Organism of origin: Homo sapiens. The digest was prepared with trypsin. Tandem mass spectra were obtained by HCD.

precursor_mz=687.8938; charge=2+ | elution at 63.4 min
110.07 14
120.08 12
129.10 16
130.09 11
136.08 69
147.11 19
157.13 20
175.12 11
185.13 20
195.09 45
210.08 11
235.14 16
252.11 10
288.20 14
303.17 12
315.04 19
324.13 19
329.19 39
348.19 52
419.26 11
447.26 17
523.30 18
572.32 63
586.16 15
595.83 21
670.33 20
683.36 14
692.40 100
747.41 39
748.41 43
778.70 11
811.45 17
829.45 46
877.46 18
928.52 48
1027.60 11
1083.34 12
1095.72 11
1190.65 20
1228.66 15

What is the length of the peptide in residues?
Residue count: 12.

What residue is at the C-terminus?
K = lysine.

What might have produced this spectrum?
1. ALYVVHPTSFIK: 99%

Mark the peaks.
- imm. H, 110.07
- imm. F, 120.08
- y1-H2O+, 129.10
- y1-NH3+, 130.09
- imm. Y, 136.08
- y1+, 147.11
- a2+, 157.13
- b2+, 185.13
- b3+, 348.19
- a4+, 419.26
- b4+, 447.26
- y10++, 595.83
- y6+, 692.40
- y7-H2O+, 811.45
- y7+, 829.45
- y8+, 928.52
- y9+, 1027.60
- y10+, 1190.65

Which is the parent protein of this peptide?
Rho GTPase-activating protein 8 (ARHGAP8, P85298), residues 138 to 149.

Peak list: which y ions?
y1, y6, y7, y8, y9 and y10.

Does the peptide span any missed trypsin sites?
No site was missed.